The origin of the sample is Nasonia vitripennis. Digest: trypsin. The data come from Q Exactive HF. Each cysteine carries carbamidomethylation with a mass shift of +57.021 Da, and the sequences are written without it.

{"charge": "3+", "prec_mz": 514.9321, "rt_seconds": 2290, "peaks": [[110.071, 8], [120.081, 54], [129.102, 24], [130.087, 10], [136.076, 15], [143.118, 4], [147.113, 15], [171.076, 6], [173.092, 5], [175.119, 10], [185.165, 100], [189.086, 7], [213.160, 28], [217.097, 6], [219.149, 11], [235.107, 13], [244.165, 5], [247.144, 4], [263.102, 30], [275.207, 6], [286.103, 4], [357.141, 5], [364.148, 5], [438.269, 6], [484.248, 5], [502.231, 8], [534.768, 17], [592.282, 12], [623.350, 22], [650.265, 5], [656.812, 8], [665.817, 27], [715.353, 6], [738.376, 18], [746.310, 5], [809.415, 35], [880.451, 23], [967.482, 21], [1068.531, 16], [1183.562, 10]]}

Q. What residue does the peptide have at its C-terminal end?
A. K, lysine.

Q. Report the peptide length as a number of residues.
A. 14 residues.

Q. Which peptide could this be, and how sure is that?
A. IVFDTSAADGQYKK, probability 0.99

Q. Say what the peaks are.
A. y1 +K = 147.113; y2 +K = 275.207; y3 +Y = 438.269; y5 +GQ = 623.350; y6 +D = 738.376; y7 +A = 809.415; y8 +A = 880.451; y9 +S = 967.482; y9^2 = 484.248; y10 +T = 1068.531; y10^2 = 534.768; y11 +D = 1183.562; y11^2 = 592.282; y12^2 +F = 665.817; y13^2 +V = 715.353; b2 +IV = 213.160; y1-H2O = 129.102; y1-NH3 = 130.087; y12-H2O^2 = 656.812; a2 = 185.165; int TS-H2O = 171.076; int TS = 189.086; int VF-CO = 219.149; int FD-CO = 235.107; int VF = 247.144; int FD = 263.102; int FDT = 364.148; imm(F) = 120.081; imm(Y) = 136.076

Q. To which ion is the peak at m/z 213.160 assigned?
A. Ion: b2. m/z: 213.160. Corresponds to the first 2 residues (IV), charge 1+.

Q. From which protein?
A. GDP-L-fucose synthase (100116222, A0A7M7G2V0), residues 269 to 282.

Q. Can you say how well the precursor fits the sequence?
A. The m/z calculates to 514.9315, so the error is +1.2 ppm.

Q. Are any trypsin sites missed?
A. Missed cleavages: 1; C-terminal to K13.